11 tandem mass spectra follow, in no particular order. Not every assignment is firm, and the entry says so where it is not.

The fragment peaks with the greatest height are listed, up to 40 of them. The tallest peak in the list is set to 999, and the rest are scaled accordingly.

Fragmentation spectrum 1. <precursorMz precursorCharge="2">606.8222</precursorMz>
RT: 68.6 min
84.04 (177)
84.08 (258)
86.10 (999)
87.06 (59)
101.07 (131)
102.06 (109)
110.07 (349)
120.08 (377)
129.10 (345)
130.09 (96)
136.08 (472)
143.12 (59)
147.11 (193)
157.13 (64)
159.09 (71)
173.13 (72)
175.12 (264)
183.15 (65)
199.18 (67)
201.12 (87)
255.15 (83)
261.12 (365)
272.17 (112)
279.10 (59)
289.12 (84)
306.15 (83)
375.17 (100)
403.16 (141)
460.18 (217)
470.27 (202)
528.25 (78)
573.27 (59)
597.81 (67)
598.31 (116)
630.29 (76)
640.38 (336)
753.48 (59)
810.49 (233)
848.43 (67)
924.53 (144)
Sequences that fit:
- KEQM(ox)PLTPPR (0.60)
Assignments: immonium E-H2O 84.04, immonium K-NH3 84.08, immonium L/I 86.10, immonium Q 101.07, immonium E 102.06, y1 175.12, y2-NH3 255.15, y2 272.17, y4 470.27, precursor-H2O 2+ 597.81, precursor-NH3 2+ 598.31, b5 630.29

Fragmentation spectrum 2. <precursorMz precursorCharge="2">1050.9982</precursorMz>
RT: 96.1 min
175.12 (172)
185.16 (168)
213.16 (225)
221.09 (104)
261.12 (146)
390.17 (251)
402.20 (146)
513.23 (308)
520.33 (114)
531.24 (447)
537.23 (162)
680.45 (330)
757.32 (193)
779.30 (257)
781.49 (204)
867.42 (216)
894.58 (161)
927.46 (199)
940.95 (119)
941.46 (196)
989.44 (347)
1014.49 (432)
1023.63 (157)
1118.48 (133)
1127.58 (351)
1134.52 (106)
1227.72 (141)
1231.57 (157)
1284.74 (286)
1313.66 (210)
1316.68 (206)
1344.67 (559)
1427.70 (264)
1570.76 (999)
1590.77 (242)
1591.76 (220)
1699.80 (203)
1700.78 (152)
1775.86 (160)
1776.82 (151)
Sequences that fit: no peptide assigned

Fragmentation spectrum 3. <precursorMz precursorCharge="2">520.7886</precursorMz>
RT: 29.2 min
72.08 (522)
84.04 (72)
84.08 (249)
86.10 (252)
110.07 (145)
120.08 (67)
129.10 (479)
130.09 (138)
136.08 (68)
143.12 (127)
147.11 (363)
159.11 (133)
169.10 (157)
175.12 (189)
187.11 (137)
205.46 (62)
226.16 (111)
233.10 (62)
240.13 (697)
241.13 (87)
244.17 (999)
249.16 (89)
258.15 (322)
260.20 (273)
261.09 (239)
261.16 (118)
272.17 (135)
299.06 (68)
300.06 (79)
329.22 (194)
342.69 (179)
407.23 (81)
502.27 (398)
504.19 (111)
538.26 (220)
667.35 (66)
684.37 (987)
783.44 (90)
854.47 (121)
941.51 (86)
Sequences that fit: none found

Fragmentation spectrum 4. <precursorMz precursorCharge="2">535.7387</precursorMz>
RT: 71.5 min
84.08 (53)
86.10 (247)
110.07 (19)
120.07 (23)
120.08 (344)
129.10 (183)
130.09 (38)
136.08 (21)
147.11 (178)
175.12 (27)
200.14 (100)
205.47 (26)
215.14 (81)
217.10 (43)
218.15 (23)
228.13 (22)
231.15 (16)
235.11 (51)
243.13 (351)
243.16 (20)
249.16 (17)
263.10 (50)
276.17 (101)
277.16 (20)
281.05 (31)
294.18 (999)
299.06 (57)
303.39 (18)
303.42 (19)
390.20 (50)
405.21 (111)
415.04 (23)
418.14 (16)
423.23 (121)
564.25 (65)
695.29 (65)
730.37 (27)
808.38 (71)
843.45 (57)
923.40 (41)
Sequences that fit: unknown

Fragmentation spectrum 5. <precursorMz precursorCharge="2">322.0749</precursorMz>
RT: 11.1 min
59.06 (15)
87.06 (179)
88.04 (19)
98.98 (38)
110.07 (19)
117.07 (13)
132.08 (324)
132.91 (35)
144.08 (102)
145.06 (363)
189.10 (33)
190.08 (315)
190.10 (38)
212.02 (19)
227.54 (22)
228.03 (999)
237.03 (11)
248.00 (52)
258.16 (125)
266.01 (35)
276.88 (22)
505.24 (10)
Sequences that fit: no reliable match

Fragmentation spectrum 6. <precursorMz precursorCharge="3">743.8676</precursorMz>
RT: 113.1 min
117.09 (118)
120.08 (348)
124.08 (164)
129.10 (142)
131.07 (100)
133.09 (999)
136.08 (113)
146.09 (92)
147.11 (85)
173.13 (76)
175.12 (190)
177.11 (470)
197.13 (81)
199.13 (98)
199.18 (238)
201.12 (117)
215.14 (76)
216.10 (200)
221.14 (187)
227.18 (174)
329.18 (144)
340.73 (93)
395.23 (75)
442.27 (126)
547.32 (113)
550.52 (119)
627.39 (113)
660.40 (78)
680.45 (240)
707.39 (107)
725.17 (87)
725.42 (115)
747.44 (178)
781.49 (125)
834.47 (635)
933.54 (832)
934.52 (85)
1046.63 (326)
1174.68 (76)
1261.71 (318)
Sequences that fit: no peptide assigned

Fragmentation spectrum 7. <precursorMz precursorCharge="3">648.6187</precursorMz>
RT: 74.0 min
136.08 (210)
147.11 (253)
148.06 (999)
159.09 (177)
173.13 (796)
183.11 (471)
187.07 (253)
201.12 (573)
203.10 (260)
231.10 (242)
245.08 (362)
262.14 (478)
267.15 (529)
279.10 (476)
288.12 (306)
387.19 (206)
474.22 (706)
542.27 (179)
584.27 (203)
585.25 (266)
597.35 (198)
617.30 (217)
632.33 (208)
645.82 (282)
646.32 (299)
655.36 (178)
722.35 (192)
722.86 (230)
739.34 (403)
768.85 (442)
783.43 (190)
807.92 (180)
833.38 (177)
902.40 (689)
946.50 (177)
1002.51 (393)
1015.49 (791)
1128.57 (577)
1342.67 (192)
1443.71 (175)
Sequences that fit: none found

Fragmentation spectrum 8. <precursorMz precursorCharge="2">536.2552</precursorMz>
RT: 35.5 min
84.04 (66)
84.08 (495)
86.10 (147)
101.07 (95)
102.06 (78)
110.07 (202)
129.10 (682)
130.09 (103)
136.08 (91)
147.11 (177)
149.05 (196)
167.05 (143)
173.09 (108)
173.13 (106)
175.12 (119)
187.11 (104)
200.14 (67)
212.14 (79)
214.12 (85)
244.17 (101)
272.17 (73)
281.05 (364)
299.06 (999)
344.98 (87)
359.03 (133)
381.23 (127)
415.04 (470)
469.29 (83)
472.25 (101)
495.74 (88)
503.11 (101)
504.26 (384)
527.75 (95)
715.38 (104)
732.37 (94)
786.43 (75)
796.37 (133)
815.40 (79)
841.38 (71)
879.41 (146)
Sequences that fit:
- KM(ox)M(ox)EIMTR (0.25)
- KM(ox)MEIM(ox)TR (0.20)
The site of the modification is ambiguous.
Assignments (top candidate): immonium E-H2O 84.04, immonium K-NH3 84.08, immonium L/I 86.10, immonium E 102.06, y1 175.12, b2-CH4SO 212.14, precursor-CH4SO 2+ 504.26, precursor-NH3 2+ 527.75, y6-CH4SO 732.37, y6 796.37, y7-CH4SO 879.41

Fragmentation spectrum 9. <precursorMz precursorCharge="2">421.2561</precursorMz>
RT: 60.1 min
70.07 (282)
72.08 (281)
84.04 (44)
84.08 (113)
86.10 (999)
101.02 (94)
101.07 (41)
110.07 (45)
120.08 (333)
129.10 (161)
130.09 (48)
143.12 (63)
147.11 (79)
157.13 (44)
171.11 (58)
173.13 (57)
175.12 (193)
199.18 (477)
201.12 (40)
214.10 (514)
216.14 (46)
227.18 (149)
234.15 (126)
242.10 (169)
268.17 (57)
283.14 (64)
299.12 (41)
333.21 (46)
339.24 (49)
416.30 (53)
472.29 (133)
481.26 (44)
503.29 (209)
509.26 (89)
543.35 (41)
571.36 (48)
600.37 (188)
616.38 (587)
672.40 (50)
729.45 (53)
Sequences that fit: unknown

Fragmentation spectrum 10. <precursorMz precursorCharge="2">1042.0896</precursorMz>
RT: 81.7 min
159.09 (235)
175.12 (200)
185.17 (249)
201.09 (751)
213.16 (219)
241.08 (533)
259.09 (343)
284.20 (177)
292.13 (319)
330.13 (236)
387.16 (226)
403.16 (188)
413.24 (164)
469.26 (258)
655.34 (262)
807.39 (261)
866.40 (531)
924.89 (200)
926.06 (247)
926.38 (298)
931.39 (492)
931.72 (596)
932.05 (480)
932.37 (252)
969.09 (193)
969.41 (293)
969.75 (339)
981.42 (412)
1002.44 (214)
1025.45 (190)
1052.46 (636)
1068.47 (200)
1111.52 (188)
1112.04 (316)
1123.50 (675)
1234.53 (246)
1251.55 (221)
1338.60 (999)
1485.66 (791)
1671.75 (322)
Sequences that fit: unidentified

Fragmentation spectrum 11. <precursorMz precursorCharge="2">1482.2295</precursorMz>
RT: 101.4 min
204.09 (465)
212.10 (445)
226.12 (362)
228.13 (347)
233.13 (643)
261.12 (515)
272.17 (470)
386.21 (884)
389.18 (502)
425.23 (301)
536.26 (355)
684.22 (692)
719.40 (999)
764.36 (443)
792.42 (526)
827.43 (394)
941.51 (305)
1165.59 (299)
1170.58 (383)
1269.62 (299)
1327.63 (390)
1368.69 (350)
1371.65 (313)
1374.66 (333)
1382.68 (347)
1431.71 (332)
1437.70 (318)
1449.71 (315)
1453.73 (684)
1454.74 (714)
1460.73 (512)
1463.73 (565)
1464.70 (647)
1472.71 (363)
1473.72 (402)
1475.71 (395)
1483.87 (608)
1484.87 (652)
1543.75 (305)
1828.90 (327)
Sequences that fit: no peptide assigned

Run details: Organism of origin: Homo sapiens. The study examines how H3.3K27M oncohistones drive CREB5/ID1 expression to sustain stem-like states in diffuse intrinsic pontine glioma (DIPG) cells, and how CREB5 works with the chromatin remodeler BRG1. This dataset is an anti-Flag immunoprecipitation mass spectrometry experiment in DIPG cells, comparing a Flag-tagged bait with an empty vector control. Conditions of this sample: material: cells; extract: anti-Flag immunoprecipitation. Cleavage enzyme: trypsin. Mass spectrometer Q Exactive HF, fragmentation HCD.